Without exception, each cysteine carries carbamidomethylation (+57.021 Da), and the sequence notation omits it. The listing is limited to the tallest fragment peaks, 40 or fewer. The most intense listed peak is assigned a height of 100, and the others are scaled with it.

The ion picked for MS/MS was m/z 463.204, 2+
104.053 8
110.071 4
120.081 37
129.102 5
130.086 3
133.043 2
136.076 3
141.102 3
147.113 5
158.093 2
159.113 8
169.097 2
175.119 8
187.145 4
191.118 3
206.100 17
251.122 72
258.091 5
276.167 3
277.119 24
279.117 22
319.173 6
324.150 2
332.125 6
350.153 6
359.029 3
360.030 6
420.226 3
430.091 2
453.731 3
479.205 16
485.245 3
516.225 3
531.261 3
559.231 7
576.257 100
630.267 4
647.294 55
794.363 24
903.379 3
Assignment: MFAPCGSR, probability 0.99
PTMs: only the fixed ones | Intensity explained: 77% | Backbone bonds with an ion: 6 of 7 | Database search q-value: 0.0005 | Protein's organism: Mus musculus | Measured neutral mass: 924.393 Da | Stretches of unproven order: G6-S7
Ions assigned: 175.119: y1; 319.173: y3; 479.205: y4; 576.257: y5; 647.294: y6; 324.150: y6 2+; 794.363: y7; 279.117: b2; 350.153: b3; 158.093: y1-NH3; 559.231: y5-NH3; 630.267: y6-NH3; 251.122: a2; 141.102: int AP-CO; 169.097: int AP; 258.091: int PC; 104.053: M immonium; 120.081: F immonium; 133.043: C(cam) immonium

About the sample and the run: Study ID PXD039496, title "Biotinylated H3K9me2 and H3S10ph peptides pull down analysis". The specimen is from Mus musculus. Mouse spermatogonial stem cells were differentiated in vitro for 48 h by co-culture with testicular somatic cells, and lysates were used for pull-down with biotinylated histone H3 peptides. Unmodified H3, H3K9me2 and H3S10ph peptide baits (three replicates each) were compared to identify modification-specific binding proteins. Conditions of this sample: strain: EGFP-SSC cell line; material: spermatogonial stem cell lysate; treatment: H3S10ph peptide bait; time: 48 h differentiation co-culture; extract: biotin-streptavidin peptide pull-down, on-bead digest. The proteins were cleaved with trypsin. Spectra from Orbitrap Fusion Lumos. Fragment m/z values are singly charged equivalents where a charge could be assigned, and as recorded otherwise.